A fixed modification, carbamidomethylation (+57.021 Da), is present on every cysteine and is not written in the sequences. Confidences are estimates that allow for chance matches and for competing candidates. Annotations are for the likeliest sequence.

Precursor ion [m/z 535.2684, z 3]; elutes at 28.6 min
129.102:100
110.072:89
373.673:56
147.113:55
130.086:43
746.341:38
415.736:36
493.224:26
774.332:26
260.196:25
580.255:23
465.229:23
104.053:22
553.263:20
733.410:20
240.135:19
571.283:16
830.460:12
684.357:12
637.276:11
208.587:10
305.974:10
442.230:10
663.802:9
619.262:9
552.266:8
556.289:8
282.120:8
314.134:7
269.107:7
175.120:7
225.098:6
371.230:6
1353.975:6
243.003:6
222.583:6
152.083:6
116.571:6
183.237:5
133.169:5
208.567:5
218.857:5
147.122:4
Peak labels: 147.113 y1; 260.196 y2; 733.410 y6; 830.460 y7; 415.736 y7^2+; 556.289 y10^2+; 493.224 b4; 580.255 b5; 637.276 b6; 774.332 b7; 129.102 y1-H2O; 130.086 y1-NH3; 371.230 y3-H2O; 282.120 b5-NH3^2+; 619.262 b6-H2O; 663.802 b12-H2O^2+; 465.229 a4; 746.341 a7; 225.098 internal HS; 269.107 internal MH; 314.134 internal PSE; 442.230 internal PSEK; 684.357 internal PSEKEI; 104.053 Imm-M; 110.072 Imm-H
Sequence: [Gln->pyro-Glu]-QLMHSGHPSEKEIK (confidence 99%)
PTMs: cyclisation to pyroglutamate on the N-terminus; Elemental formula: C69H110N20O22S; Calculated mass: 1602.7824 Da; Mass error: +0.6 ppm; Share of listed intensity explained: 76%; Cleavages seen: 7 of 13; Taxon: Homo sapiens; Neutral mass: 1602.783 Da

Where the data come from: Derived from Homo sapiens. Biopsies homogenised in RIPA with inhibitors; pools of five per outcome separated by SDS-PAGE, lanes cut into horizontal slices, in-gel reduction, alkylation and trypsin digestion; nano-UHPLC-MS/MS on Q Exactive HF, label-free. Sample conditions: run type: fraction series; material: kidney cortex biopsy, pooled; fraction: gel slice 04. Cleaved with trypsin. Spectra from Q Exactive HF.